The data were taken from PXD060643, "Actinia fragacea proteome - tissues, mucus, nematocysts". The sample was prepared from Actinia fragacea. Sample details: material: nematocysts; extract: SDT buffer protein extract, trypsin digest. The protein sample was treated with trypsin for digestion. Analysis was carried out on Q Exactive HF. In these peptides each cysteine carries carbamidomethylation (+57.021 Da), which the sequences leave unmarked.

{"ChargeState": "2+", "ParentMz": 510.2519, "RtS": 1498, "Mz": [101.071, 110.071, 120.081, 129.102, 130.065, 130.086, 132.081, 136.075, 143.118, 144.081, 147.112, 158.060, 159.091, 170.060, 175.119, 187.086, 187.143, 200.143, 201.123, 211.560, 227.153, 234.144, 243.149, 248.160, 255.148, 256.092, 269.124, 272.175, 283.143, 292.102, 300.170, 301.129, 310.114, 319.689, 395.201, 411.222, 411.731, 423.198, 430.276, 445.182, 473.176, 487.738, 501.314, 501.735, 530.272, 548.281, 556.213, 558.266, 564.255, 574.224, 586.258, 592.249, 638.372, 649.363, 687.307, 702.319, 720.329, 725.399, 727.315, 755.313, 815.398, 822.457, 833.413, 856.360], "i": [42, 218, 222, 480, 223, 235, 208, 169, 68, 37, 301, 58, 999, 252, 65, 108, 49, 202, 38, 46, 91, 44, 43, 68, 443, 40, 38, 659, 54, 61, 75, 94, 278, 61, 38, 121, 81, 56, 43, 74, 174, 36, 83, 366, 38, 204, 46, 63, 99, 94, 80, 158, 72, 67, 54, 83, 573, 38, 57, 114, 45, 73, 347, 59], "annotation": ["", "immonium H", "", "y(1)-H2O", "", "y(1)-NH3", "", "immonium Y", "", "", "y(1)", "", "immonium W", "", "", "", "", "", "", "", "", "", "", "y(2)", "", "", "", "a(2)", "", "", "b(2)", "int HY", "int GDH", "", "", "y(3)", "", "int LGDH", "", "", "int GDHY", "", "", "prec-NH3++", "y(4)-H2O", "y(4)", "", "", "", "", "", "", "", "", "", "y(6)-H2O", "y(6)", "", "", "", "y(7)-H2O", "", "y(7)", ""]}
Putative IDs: {"WLGDHYTK": "99%"}
Modified residues: none; Monoisotopic mass: 1018.4872 Da; Backbone bonds with an ion: 6 of 7; Measured neutral mass: 1018.489 Da; Residues whose order the peaks leave open: G3-D4